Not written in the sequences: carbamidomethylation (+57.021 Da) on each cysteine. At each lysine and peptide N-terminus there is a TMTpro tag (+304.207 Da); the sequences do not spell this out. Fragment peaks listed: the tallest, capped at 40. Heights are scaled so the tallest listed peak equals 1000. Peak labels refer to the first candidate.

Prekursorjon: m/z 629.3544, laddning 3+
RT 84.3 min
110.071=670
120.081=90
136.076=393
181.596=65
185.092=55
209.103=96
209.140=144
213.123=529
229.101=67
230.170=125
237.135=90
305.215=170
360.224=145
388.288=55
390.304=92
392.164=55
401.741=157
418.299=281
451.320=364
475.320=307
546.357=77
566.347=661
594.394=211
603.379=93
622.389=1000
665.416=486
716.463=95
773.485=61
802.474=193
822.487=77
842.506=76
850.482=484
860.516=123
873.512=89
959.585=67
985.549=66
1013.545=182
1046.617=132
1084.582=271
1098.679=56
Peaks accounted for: b3 = 622.39, Imm-H = 110.07, y2 = 566.35, y3 = 665.42, b5 = 850.48, Imm-Y = 136.08, y1 = 451.32, b2 = 475.32, b1 = 418.30, b7 = 1084.58, a3 = 594.39, y4 = 802.47, b6 = 1013.55, cleaved tag = 305.22, y4^2 = 401.74, int. HV-CO = 209.14, int. AH = 209.10, a1 = 390.30, int. HV = 237.14, Imm-F = 120.08, y5 = 873.51, a5 = 822.49, int. PM = 229.10, a6 = 985.55, int. PMY = 392.16
Putative peptide: LGFPMYAHVDK
Confidence: 99%
Theoretical neutral mass: 1885.0417 Da
Share of listed intensity explained: 79%
Cleavages seen: 9 of 10
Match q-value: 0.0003
Precursor neutral mass: 1885.041 Da
Residues whose order the peaks leave open: P4-M5

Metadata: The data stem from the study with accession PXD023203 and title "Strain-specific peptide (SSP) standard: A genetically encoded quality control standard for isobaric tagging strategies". Sample: Mus musculus. The sample: material: liver; mixed channels: liver from 8 mouse strains (129S1/SvImJ, A/J, C57BL/6J, CAST/EiJ, NOD/ShiLtJ, NZO/HlLtJ, PWK/PhJ, WSB/EiJ). Cleavage enzyme: trypsin. Spectra were acquired by HCD fragmentation; the instrument was Orbitrap Eclipse.